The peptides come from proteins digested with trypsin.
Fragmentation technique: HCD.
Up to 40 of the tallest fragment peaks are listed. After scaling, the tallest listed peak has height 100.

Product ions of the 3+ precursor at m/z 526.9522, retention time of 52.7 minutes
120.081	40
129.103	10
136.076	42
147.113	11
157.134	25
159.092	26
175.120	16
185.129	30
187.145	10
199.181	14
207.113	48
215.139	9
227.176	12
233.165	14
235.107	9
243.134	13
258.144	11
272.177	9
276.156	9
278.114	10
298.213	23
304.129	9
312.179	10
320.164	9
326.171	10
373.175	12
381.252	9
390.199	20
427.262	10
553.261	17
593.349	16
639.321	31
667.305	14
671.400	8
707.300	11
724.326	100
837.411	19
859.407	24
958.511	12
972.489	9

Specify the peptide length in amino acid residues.
The peptide is 14 residues long.

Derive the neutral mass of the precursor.
Computed: 1577.835 Da. Method: (m/z − 1.00728) × 3.

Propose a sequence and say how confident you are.
1. LAILETTIGNYNEK - high

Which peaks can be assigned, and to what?
y6 724.326, Imm-Y 136.076, b2 185.129, a2 157.134, b3 298.213, y3 390.199, y7 837.411, y4 553.261, internal-IL-CO 199.181, y5 667.305, internal-LE 243.134, internal-IL 227.176, y3-NH3 373.175, y2-H2O 258.144, y1 147.113, y6-NH3 707.300, internal-TI-CO 187.145, y1-H2O 129.103, internal-NY 278.114, internal-TI 215.139, y2 276.156

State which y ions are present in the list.
y1, y2, y3, y4, y5, y6 and y7.

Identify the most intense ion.
At m/z 724.326: y6, corresponding to the last 6 residues (GNYNEK), charge 1+.